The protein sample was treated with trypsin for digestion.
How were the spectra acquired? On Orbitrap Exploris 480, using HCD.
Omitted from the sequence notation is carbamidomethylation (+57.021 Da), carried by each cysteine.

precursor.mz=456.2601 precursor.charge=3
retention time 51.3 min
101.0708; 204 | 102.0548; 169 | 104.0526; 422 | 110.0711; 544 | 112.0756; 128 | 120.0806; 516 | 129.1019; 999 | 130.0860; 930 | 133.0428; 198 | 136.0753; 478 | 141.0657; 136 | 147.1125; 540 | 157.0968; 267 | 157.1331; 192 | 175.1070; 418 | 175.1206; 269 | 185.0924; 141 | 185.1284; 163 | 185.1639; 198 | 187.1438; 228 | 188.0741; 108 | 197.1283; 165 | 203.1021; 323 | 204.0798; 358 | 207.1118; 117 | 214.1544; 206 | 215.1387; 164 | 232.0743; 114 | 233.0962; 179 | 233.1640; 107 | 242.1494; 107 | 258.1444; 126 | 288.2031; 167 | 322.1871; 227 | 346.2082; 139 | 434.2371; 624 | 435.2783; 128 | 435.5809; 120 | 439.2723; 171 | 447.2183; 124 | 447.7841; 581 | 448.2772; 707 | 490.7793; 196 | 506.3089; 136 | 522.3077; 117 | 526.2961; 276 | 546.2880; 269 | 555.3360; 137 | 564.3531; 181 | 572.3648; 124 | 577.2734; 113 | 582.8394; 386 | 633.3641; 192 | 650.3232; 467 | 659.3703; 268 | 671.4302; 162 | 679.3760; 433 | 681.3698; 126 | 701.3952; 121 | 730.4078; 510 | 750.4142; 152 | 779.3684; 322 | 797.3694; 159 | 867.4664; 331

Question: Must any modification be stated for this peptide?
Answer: Modifications to report: none.

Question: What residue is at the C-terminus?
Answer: Lysine, K.

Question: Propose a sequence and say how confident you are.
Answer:
1) TTLAIHAIAEAQK - probable
2) TTIAIHAIAEAQK - unlikely
Leucine and isoleucine cannot be told apart here.

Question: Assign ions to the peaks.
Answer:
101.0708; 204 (Q immonium) | 102.0548; 169 (E immonium) | 104.0526; 422 (?) | 110.0711; 544 (H immonium) | 112.0756; 128 (?) | 120.0806; 516 (?) | 129.1019; 999 (y1-H2O) | 130.0860; 930 (y1-NH3) | 133.0428; 198 (?) | 136.0753; 478 (?) | 141.0657; 136 (?) | 147.1125; 540 (y1) | 157.0968; 267 (?) | 157.1331; 192 (?) | 175.1070; 418 (a2) | 175.1206; 269 (?) | 185.0924; 141 (b2-H2O) | 185.1284; 163 (?) | 185.1639; 198 (?) | 187.1438; 228 (?) | 188.0741; 108 (?) | 197.1283; 165 (?) | 203.1021; 323 (b2) | 204.0798; 358 (?) | 207.1118; 117 (?) | 214.1544; 206 (?) | 215.1387; 164 (?) | 232.0743; 114 (?) | 233.0962; 179 (?) | 233.1640; 107 (?) | 242.1494; 107 (?) | 258.1444; 126 (y2-NH3) | 288.2031; 167 (?) | 322.1871; 227 (int. AIH) | 346.2082; 139 (y3) | 434.2371; 624 (y8^2) | 435.2783; 128 (?) | 435.5809; 120 (?) | 439.2723; 171 (?) | 447.2183; 124 (?) | 447.7841; 581 (?) | 448.2772; 707 (?) | 490.7793; 196 (y9^2) | 506.3089; 136 (?) | 522.3077; 117 (?) | 526.2961; 276 (y10^2) | 546.2880; 269 (y5) | 555.3360; 137 (?) | 564.3531; 181 (?) | 572.3648; 124 (?) | 577.2734; 113 (?) | 582.8394; 386 (y11^2) | 633.3641; 192 (y12^2) | 650.3232; 467 (?) | 659.3703; 268 (y6) | 671.4302; 162 (?) | 679.3760; 433 (?) | 681.3698; 126 (?) | 701.3952; 121 (?) | 730.4078; 510 (y7) | 750.4142; 152 (?) | 779.3684; 322 (?) | 797.3694; 159 (?) | 867.4664; 331 (y8)

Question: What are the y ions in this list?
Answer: y1, y3, y5, y6, y7, y8, y9, y10, y11 and y12.